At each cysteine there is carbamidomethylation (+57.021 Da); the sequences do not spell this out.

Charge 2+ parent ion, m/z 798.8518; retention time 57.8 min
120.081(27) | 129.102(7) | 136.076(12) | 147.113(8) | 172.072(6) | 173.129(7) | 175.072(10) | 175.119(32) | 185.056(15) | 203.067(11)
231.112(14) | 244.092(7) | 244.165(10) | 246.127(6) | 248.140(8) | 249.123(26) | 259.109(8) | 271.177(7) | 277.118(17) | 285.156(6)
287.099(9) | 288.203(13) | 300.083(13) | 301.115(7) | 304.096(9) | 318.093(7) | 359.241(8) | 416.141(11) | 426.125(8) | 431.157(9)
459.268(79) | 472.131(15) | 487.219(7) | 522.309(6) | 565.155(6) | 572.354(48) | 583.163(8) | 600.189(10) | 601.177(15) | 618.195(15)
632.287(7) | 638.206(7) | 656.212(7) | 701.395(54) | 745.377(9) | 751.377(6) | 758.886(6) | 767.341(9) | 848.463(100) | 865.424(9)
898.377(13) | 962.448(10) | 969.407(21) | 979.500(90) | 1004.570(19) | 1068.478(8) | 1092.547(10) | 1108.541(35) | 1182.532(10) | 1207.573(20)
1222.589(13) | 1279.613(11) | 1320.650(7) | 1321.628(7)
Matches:
* DSDGNEMFEIGNLR, probability 0.99
Mods: none; Molecular formula: C65H101N19O26S; Calculated monoisotopic mass: 1595.6886 Da; Mass error: +0.3 ppm; Share of listed intensity explained: 69%; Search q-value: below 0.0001
Peaks accounted for: 175.119 = y1+, 288.203 = y2+, 459.268 = y4+, 572.354 = y5+, 701.395 = y6+, 848.463 = y7+, 979.500 = y8+, 1108.541 = y9+, 1222.589 = y10+, 1279.613 = y11+, 203.067 = b2+, 318.093 = b3+, 618.195 = b6+, 271.177 = y2-NH3+, 185.056 = b2-H2O+, 300.083 = b3-H2O+, 472.131 = b5-NH3+, 600.189 = b6-H2O+, 601.177 = b6-NH3+, 175.072 = a2+, 172.072 = int(GN), 244.092 = int(NE), 249.123 = int(FE-CO), 259.109 = int(FE-H2O), 277.118 = int(FE), 285.156 = int(IGN), 287.099 = int(DGN), 301.115 = int(GNE), 416.141 = int(DGNE), 120.081 = immonium F

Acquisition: Digest: trypsin. Tandem mass spectra were obtained by HCD.